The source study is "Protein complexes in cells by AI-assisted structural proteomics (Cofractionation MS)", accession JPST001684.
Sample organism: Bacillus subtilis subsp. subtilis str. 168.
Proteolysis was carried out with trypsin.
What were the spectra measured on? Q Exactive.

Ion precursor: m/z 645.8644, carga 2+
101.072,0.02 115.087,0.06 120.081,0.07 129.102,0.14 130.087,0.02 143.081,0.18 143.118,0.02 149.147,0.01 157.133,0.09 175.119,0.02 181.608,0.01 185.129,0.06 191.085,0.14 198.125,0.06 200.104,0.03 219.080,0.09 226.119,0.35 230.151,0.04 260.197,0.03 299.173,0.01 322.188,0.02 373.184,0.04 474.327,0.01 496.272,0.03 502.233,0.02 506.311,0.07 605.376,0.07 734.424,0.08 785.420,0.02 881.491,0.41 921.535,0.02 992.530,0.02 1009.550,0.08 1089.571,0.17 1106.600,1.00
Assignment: LAPQFEVALFR
Confidence: near certain
PTMs: none
Chemical formula: C62H95N15O15
Mass error: +0.8 ppm
Matched intensity: 75%
Bond coverage: 8 of 10
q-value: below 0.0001
Measured neutral mass: 1289.714 Da
Assigned peaks: 101.072 [immonium Q], 120.081 [immonium F], 157.133 [a2+], 175.119 [y1+], 185.129 [b2+], 198.125 [int PQ-CO], 226.119 [int PQ], 322.188 [y2+], 496.272 [y8-H2O++], 502.233 [int PQFE], 506.311 [y4+], 605.376 [y5+], 734.424 [y6+], 785.420 [b7+], 881.491 [y7+], 992.530 [y8-NH3+], 1009.550 [y8+], 1089.571 [y9-NH3+], 1106.600 [y9+]